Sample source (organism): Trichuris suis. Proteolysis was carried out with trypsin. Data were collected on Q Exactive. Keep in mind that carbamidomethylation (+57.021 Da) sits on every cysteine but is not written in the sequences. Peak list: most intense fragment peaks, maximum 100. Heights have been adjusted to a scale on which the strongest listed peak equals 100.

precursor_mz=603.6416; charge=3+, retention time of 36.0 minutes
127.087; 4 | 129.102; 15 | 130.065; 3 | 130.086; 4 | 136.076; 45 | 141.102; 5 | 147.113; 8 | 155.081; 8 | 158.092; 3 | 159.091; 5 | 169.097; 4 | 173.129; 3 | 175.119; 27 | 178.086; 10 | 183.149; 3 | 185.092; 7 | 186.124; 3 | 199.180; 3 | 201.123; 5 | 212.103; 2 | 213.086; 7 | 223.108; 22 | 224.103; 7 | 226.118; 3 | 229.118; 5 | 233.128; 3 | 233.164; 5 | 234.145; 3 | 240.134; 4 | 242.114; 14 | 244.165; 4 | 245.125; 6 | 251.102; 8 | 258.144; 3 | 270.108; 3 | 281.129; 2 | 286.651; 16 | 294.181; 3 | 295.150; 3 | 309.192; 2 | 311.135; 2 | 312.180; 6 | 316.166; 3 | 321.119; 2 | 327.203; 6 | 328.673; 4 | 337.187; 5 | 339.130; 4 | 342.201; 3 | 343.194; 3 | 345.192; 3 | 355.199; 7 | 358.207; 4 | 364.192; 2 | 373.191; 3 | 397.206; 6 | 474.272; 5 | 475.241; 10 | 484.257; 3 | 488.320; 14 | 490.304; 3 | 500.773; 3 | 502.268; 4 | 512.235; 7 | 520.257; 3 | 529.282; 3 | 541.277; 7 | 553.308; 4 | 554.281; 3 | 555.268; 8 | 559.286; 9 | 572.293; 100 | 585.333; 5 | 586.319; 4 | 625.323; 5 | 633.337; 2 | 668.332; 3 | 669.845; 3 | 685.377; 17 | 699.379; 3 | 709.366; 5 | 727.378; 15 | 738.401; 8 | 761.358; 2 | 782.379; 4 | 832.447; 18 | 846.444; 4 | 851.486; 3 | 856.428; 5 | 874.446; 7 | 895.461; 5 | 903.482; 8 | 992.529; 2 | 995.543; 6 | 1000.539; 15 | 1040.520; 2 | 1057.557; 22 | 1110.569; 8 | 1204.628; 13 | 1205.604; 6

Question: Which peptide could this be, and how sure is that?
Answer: {"YSPGSLFGPAFLPYHR": "secure, 99%"}

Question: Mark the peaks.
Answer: [(127.087, "int(PG-CO)"), (136.076, "imm Y"), (141.102, "int(PA-CO)"), (155.081, "int(PG)"), (158.092, "y1-NH3"), (169.097, "int(PA)"), (173.129, "int(SL-CO)"), (175.119, "y1"), (185.092, "int(SP)"), (201.123, "int(SL)"), (223.108, "a2"), (224.103, "int(SPG-H2O)"), (226.118, "int(GPA)"), (240.134, "int(GSL-H2O)"), (242.114, "int(SPG)"), (251.102, "b2"), (258.144, "int(GSL)"), (286.651, "y4++"), (295.150, "y2-NH3"), (312.180, "y2"), (316.166, "int(PAF)"), (343.194, "y5++"), (355.199, "int(PGSL)"), (475.241, "y3"), (500.773, "y8++"), (502.268, "int(PGSLF)"), (529.282, "y9++"), (554.281, "y4-H2O"), (555.268, "y4-NH3"), (559.286, "int(PGSLFG)"), (572.293, "y4"), (685.377, "y5"), (832.447, "y6"), (903.482, "y7"), (1000.539, "y8"), (1040.520, "y9-NH3"), (1057.557, "y9"), (1204.628, "y10")]

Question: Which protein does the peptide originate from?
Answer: Apple domain-containing protein (M513_05625, A0A085M8H3), residues 170 to 185.